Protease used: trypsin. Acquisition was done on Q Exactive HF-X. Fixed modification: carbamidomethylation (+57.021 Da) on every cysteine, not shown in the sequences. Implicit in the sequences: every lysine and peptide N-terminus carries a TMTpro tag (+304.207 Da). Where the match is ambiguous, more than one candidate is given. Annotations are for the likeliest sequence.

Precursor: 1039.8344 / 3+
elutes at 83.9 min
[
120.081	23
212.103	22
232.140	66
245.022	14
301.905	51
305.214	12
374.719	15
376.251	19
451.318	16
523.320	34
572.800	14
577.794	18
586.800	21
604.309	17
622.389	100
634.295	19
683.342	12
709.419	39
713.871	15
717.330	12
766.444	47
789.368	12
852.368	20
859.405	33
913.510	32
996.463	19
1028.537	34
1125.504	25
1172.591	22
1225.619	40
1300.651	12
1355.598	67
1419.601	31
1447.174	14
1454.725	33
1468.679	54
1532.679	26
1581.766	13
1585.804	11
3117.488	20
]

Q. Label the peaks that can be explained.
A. 232.140: y2 | 634.295: y5 | 852.368: y7 | 1419.601: y12 | 1532.679: y13 | 376.251: b1 | 523.320: b2 | 622.389: b3 | 709.419: b4 | 766.444: b5 | 913.510: b6 | 1028.537: b7 | 1172.591: b9 | 1300.651: b11 | 717.330: y6-CH4SO | 859.405: y8-CH4SO | 996.463: y9-CH4SO | 1125.504: y10-CH4SO | 1355.598: y12-CH4SO | 1468.679: y13-CH4SO | 1581.766: y14-CH4SO | 1225.619: b10-H2O | 1454.725: b13-H2O | 3117.488: precursor | 120.081: F immonium | 305.214: cleaved tag

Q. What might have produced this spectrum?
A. AFVSGFDGSAGTAIITEEHAAM(ox)WTDGR - 99%

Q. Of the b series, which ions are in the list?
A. b1, b2, b3, b4, b5, b6, b7, b9 and b11.